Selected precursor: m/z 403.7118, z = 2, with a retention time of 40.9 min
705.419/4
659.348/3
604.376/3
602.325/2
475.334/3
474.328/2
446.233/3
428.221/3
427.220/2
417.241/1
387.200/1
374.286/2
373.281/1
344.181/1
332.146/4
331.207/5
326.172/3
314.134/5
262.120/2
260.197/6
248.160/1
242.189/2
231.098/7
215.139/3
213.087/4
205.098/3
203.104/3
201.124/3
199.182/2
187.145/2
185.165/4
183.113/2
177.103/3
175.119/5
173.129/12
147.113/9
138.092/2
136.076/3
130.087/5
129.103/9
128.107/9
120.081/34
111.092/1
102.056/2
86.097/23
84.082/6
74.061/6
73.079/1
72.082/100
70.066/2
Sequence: FGGVDGVR - 99%
Monoisotopic mass: 805.4083 Da; Error: +1.0 ppm; Intensity explained: 50%; Bonds covered: 6 of 7; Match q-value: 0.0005; Taxon: Mycolicibacterium smegmatis; Neutral mass: 805.409 Da; Order taken from the database: G6-V7
What each peak is:
705.419/4 [none]
659.348/3 [y7]
604.376/3 [none]
602.325/2 [y6]
475.334/3 [none]
474.328/2 [none]
446.233/3 [y4]
428.221/3 [y4-H2O]
427.220/2 [none]
417.241/1 [none]
387.200/1 [none]
374.286/2 [none]
373.281/1 [none]
344.181/1 [none]
332.146/4 [none]
331.207/5 [y3]
326.172/3 [none]
314.134/5 [none]
262.120/2 [b3]
260.197/6 [none]
248.160/1 [none]
242.189/2 [none]
231.098/7 [none]
215.139/3 [none]
213.087/4 [none]
205.098/3 [b2]
203.104/3 [none]
201.124/3 [none]
199.182/2 [none]
187.145/2 [none]
185.165/4 [none]
183.113/2 [none]
177.103/3 [a2]
175.119/5 [y1]
173.129/12 [none]
147.113/9 [none]
138.092/2 [none]
136.076/3 [none]
130.087/5 [none]
129.103/9 [none]
128.107/9 [none]
120.081/34 [immonium F]
111.092/1 [none]
102.056/2 [none]
86.097/23 [none]
84.082/6 [none]
74.061/6 [none]
73.079/1 [none]
72.082/100 [immonium V]
70.066/2 [none]

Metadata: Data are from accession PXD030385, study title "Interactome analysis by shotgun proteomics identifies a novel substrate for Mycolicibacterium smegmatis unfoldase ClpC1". Organism of origin: Mycolicibacterium smegmatis MC2 155. The sample: strain: MC2155; treatment: anti-FLAG co-immunoprecipitation. Enzyme: trypsin. Run on Q Exactive.